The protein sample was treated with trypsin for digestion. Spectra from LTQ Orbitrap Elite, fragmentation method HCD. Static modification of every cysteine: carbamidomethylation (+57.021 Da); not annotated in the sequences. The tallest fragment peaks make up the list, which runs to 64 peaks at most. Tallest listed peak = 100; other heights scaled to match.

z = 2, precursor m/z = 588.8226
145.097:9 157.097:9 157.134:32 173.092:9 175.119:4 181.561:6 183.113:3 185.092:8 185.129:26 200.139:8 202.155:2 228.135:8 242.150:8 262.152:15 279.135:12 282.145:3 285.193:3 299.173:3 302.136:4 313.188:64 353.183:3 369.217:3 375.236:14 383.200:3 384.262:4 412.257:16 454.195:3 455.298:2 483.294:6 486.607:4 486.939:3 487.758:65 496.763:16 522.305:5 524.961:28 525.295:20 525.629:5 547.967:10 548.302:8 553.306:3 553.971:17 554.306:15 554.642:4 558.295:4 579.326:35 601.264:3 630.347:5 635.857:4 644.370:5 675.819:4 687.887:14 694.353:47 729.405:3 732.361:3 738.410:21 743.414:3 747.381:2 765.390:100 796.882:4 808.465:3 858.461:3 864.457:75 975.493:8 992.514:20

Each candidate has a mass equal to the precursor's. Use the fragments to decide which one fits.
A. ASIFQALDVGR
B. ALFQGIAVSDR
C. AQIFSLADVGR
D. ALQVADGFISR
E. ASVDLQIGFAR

Option D. A count of matched b and y ions gives 3 for A, 5 for B, 5 for C, 16 for D and 2 for E.

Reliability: very high, 99%
Explained peaks:
* 765.390 = y7
* 864.457 = y8
* 487.758 = y9-18^2
* 313.188 = b3
* 694.353 = y6
* 579.326 = y5
* 157.134 = a2
* 185.129 = b2
* 992.514 = y9
* 412.257 = b4
* 496.763 = y9^2
* 262.152 = y2
* 375.236 = y3
* 200.139 = internal-QV-28
* 228.135 = internal-QV
* 242.150 = internal-LQ
* 975.493 = y9-17
* 483.294 = b5
* 522.305 = y4
* 175.119 = y1
* 384.262 = a4
* 553.306 = y10^2
* 285.193 = a3
* 383.200 = y7^2
* 299.173 = internal-QVA
* 747.381 = y7-18
* 455.298 = a5